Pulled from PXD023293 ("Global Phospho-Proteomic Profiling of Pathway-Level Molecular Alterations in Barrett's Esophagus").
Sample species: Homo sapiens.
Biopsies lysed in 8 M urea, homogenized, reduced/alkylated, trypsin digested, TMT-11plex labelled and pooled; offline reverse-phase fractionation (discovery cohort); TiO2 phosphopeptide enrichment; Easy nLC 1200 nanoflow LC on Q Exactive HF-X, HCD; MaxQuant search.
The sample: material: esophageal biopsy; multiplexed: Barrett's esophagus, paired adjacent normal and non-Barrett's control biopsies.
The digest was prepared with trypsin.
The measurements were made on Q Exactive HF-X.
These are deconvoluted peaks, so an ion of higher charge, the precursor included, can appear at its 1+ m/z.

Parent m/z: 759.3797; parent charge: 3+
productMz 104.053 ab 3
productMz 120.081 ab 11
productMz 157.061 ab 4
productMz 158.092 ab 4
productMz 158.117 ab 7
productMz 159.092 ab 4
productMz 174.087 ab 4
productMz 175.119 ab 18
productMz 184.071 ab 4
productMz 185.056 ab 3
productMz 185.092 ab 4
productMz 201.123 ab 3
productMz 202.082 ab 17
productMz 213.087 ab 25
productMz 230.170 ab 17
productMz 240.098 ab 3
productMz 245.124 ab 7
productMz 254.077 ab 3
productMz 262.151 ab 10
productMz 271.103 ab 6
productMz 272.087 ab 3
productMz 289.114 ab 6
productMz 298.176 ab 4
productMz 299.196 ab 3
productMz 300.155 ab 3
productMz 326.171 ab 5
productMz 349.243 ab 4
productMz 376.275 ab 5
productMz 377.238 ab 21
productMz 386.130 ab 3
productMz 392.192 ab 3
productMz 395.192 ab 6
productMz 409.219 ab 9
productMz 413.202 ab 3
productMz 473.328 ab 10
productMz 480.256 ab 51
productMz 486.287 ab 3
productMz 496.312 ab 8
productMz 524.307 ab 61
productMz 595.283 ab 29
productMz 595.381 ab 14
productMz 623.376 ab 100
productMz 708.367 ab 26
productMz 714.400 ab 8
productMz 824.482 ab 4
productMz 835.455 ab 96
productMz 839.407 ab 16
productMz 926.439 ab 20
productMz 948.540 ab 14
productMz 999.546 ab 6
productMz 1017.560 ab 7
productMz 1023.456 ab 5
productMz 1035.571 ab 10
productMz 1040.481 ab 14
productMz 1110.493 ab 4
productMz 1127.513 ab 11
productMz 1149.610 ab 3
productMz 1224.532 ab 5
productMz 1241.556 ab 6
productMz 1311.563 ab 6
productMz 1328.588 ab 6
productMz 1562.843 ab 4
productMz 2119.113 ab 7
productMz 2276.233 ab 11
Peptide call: (tmt)-FFVPDISNSNSMIDAFSR, probability 0.99
Modified residues: a TMT 6/10/11-plex tag on the N-terminus
Precursor mass error: +1.2 ppm
Intensity explained: 87%
Backbone bonds with an ion: 16 of 17
Protein match: Calcium-activated chloride channel regulator 2 (CLCA2, Q9UQC9)
Species: Homo sapiens
Residues whose order the peaks leave open: P4-D5
Matched peaks: imm(M) at 104.053, imm(F) at 120.081, y1-NH3 at 158.092, int. SN-CO at 174.087, y1 at 175.119, int. SN-H2O at 184.071, int. PD-CO at 185.092, int. IS at 201.123, int. SN at 202.082, int. PD at 213.087, whole tag at 230.170, y2-NH3 at 245.124, y2 at 262.151, int. SNS-H2O at 271.103, int. SNS at 289.114, int. IDA at 300.155, int. PDI at 326.171, a1 at 349.243, b1 at 377.238, y3-NH3 at 392.192, y3 at 409.219, int. PDIS at 413.202, y4 at 480.256, a2 at 496.312, b2 at 524.307, y5 at 595.283, a3 at 595.381, b3 at 623.376, y6 at 708.367, b5 at 835.455, y7 at 839.407, y8 at 926.439, b6 at 948.540, b7-H2O at 1017.560, y9-NH3 at 1023.456, b7 at 1035.571, y9 at 1040.481, y10-NH3 at 1110.493, y10 at 1127.513, b8 at 1149.610, y11-NH3 at 1224.532, y11 at 1241.556, y12-NH3 at 1311.563, y12 at 1328.588